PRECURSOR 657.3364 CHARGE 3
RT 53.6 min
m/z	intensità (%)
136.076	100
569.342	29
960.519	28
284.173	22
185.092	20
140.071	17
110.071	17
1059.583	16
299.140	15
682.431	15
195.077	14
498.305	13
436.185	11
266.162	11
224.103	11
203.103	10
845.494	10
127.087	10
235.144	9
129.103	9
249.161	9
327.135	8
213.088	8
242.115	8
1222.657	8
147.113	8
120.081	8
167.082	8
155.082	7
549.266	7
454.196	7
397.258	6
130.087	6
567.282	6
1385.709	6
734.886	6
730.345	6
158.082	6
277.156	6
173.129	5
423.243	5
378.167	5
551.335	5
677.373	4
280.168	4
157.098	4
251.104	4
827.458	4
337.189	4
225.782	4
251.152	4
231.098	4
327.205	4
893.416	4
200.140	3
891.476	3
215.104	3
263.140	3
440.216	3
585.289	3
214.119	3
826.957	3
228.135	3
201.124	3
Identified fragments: imm. H at 110.07 | int(GP-28) at 127.09 | y1-18 at 129.10 | y1-17 at 130.09 | imm. Y at 136.08 | y1 at 147.11 | int(GP) at 155.08 | int(PS-28) at 157.10 | int(PS-18) at 167.08 | int(SL-28) at 173.13 | int(PS) at 185.09 | int(SL) at 201.12 | a2 at 203.10 | b2-18 at 213.09 | int(VD) at 215.10 | int(GPS-18) at 224.10 | b2 at 231.10 | int(YV-28) at 235.14 | int(GPS) at 242.12 | int(LY-28) at 249.16 | int(LH) at 251.15 | int(YV) at 263.14 | y2-18 at 266.16 | int(LY) at 277.16 | y2 at 284.17 | int(YY-28) at 299.14 | int(YY) at 327.14 | int(YVD) at 378.17 | y3 at 397.26 | y7^2 at 423.24 | int(LYY) at 440.22 | b5-18 at 454.20 | y4 at 498.31 | y5-18 at 551.34 | b6-18 at 567.28 | y5 at 569.34 | b6 at 585.29 | y6 at 682.43 | b7-18 at 730.35 | y7 at 845.49 | b8-18 at 893.42 | y8 at 960.52 | y9 at 1059.58 | y10 at 1222.66 | y11 at 1385.71
Candidate: ETGPSLYYVDYIATLHK, 99%
Modifications: none | Precursor mass error: +2.1 ppm | Explained intensity: 81% | Backbone bonds with an ion: 12 of 16

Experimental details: Peptides were generated by digestion with trypsin. Fragmentation was carried out by HCD.